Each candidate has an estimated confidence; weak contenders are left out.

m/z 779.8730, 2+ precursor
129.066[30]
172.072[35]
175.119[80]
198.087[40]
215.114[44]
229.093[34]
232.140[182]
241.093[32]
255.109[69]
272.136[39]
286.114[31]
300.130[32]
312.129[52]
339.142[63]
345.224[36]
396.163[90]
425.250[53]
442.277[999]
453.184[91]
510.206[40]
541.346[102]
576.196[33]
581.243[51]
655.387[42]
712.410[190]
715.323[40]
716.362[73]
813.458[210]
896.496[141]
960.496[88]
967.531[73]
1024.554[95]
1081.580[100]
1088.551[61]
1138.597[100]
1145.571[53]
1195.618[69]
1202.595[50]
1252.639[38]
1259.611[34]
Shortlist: {"GAGGGGGGGAM[+15.9949]TGNVPIGR": 0.99}
Modifications: oxidation on M11
Calculated monoisotopic mass: 1557.7318 Da
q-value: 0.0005
Taxon: Spodoptera frugiperda
Observed mass: 1557.731 Da
Assigned peaks:
b2	129.066
int(GN)	172.072
y1	175.119
y2-NH3	215.114
int(GGGG)	229.093
y2	232.140
a5	272.136
b5	300.130
b6-H2O	339.142
y3	345.224
b7-H2O	396.163
y4-NH3	425.250
y4	442.277
b8-H2O	453.184
b9-H2O	510.206
y5	541.346
b10-H2O	581.243
y6	655.387
y7	712.410
y8	813.458
y9-CH4SO	896.496
y9	960.496
y10-CH4SO	967.531
y11-CH4SO	1024.554
y12-CH4SO	1081.580
y11	1088.551
y13-CH4SO	1138.597
y12	1145.571
y14-CH4SO	1195.618
y13	1202.595
y15-CH4SO	1252.639
y14	1259.611

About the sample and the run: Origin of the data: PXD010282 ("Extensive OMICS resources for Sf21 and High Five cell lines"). Organisms in this study: Spodoptera frugiperda and Trichoplusia ni. Sample conditions: strain: Sf21; material: cells; extract: tryptic peptides, high pH reversed-phase prefractionated; method: MaxQuant Andromeda peak list, HCD FTMS. Proteins were cut into peptides with trypsin. These are deconvoluted peaks, so an ion of higher charge, the precursor included, can appear at its 1+ m/z.